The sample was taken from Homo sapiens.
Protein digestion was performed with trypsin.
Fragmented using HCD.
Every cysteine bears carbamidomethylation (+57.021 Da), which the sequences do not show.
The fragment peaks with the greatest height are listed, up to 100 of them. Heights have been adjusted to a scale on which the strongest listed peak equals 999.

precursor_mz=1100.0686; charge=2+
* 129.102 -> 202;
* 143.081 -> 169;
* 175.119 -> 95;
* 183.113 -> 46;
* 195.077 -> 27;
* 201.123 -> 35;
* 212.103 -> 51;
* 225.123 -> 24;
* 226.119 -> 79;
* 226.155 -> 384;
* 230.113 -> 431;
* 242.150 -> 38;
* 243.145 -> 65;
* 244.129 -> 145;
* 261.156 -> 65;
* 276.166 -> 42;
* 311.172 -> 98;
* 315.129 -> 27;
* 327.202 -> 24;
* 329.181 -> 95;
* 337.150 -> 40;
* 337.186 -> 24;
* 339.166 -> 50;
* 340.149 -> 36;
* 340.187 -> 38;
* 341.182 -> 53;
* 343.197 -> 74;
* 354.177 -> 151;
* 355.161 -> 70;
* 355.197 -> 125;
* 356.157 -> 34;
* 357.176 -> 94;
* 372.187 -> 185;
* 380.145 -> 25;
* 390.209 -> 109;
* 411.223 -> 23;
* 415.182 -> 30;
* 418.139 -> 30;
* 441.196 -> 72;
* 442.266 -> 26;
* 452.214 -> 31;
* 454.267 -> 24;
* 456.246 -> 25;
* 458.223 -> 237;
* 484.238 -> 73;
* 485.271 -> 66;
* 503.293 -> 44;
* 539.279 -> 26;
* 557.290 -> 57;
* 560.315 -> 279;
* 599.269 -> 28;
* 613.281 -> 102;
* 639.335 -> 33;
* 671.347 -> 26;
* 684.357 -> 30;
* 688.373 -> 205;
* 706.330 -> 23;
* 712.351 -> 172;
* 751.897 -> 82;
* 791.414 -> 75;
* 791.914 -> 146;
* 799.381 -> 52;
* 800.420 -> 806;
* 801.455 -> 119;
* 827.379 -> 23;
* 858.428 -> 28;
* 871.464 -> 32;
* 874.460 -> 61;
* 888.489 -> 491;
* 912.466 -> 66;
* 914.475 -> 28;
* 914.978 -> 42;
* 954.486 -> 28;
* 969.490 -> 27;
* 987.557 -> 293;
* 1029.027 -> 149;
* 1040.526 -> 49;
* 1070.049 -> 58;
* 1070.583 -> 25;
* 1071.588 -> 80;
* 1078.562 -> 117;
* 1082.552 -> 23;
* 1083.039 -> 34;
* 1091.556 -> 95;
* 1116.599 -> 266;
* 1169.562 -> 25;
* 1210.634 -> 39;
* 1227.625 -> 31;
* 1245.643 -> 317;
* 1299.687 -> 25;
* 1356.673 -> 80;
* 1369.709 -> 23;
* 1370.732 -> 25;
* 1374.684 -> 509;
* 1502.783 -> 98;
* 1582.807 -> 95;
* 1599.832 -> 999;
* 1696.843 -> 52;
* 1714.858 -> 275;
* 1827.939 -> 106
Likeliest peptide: (carb)-VTQLDPKEEEVSLQGINTR - 0.99
Modified residues: carbamylation on the N-terminus
Chemical formula: C92H155N27O35
Calculated monoisotopic mass: 2198.1179 Da
Matched intensity: 82%
Bond coverage: 18 of 18
Protein: Actin-binding protein WASF2 (WASF2, Q9Y6W5)
Residues: 79-97
Species: Homo sapiens
Order not fixed by the main ion series: none
Marked peaks: 1599.832 (y14), 800.420 (y14 2+), 1374.684 (y12), 888.489 (y8), 230.113 (int. TQ), 226.155 (int. PK), 1245.643 (y11), 987.557 (y9), 560.315 (y5), 1714.858 (y15), 1116.599 (y10), 458.223 (int. TQLD), 688.373 (y6), 372.187 (b3), 712.351 (int. PKEEEV), 143.081 (b1), 354.177 (b3-H2O), 1029.027 (y18 2+), 244.129 (b2), 355.197 (int. PKE), 801.455 (y7), 390.209 (y3), 1827.939 (y16), 613.281 (int. PKEEE), 311.172 (int. SLQ-H2O), 1502.783 (y13), 329.181 (int. SLQ), 175.119 (y1), 1582.807 (y14-NH3), 1091.556 (prec-NH3 2+), 357.176 (int. QLD), 751.897 (y13 2+), 1356.673 (y12-H2O), 226.119 (b2-H2O), 791.414 (y14-H2O 2+), 343.197 (int. TQL), 484.238 (int. PKEE), 355.161 (b3-NH3), 485.271 (b4), 341.182 (int. DPK), 1696.843 (b15), 212.103 (int. TQ-H2O), 183.113 (int. SL-H2O), 503.293 (y4), 914.978 (y16 2+ isotope), 276.166 (y2), 242.150 (int. QL), 201.123 (int. SL), 871.464 (y8-NH3), 1227.625 (y11-H2O), 914.475 (y16 2+), 954.486 (b8), 969.490 (y17-H2O 2+), 671.347 (y6-NH3), 337.186 (int. PKE-H2O), 454.267 (int. LDPK)